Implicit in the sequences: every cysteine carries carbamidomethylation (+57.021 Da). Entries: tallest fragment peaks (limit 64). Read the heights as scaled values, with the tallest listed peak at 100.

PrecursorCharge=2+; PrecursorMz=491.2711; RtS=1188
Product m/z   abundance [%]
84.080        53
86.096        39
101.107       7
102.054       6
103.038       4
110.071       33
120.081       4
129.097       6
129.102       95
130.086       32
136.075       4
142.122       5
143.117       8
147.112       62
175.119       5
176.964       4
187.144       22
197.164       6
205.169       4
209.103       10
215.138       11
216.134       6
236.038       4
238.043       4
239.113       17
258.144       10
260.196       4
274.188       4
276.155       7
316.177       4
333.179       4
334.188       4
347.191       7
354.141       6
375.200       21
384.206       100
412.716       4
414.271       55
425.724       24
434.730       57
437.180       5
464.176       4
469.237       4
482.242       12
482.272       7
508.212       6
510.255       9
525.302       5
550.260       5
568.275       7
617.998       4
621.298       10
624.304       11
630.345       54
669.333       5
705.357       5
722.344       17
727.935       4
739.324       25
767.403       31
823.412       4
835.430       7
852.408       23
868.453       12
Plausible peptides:
* ITHSEPGIK (prob. 99%)
Mass error: -1.5 ppm | Explained intensity: 76% | Bonds covered: 6 of 8 | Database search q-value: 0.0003 | Protein: Elongation factor P (efp, A0A0H5AZ09) | Location: 134-142 | Residues whose order the peaks leave open: S4-E5, P6-G7
Identified fragments: 84.08 imm. K-17; 86.10 imm. L/I; 101.11 imm. K; 102.05 imm. E; 110.07 imm. H; 129.10 y1-18; 130.09 y1-17; 147.11 y1; 187.14 a2; 215.14 b2; 239.11 TH internal; 260.20 y2; 334.19 b3-18; 354.14 HSE internal; 375.20 y7-18^2; 384.21 y7^2; 414.27 y4; 425.72 y8-18^2; 434.73 y8^2; 525.30 y5-18; 550.26 b5-18; 568.28 b5; 630.35 y6; 722.34 b7; 767.40 y7; 835.43 b8; 868.45 y8
Another precursor seems to contribute: KLNDYAEK/2 at m/z 490.76, with 276.16 y2; 347.19 y3; 510.26 y4; 705.36 b6; 739.32 y6; 852.41 y7

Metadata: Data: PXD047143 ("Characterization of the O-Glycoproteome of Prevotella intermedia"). Material from Prevotella intermedia ATCC 25611 = DSM 20706 was analysed. Experimental condition: strain: ATCC 25611. Digestion enzyme: trypsin. Instrument used: Orbitrap Fusion Lumos.